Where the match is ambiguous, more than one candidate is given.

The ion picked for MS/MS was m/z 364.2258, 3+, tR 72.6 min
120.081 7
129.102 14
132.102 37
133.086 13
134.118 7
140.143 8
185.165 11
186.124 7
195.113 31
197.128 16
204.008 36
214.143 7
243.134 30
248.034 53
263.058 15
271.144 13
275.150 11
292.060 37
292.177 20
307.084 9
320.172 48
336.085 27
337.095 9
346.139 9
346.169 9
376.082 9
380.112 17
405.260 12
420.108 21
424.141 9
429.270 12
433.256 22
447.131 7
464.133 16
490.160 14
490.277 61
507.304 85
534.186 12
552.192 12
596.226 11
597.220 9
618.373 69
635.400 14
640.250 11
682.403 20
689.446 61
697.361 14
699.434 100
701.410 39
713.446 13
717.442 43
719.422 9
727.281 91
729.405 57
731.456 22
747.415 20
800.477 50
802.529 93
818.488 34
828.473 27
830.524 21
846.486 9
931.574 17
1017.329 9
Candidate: RYLGKVLEL, 0.99
Chemical formula: C51H87N13O13
Backbone bonds with an ion: 7 of 8
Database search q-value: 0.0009
From protein: Clustered mitochondria protein homolog (CLUH, O75153)
Taxon: Homo sapiens
Order not shown by the fragments: R1-Y2
Identified fragments:
  132.10 y1
  320.17 b2
  433.26 b3
  490.28 b4
  618.37 b5
  717.44 b6
  830.52 b7
  243.13 y2-18
  699.43 b6-18
  292.18 a2
  405.26 a3
  689.45 a6
  802.53 a7

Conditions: The sample analysed here came from Homo sapiens. Recorded for this sample: material: primary tumor tissue (sigmoid colon); clinical group: colon adenocarcinoma; extract: HLA class I peptides (W6/32 immunoprecipitation). No enzymatic digestion preceded the measurement of these peptides. Measured on Orbitrap Ascend.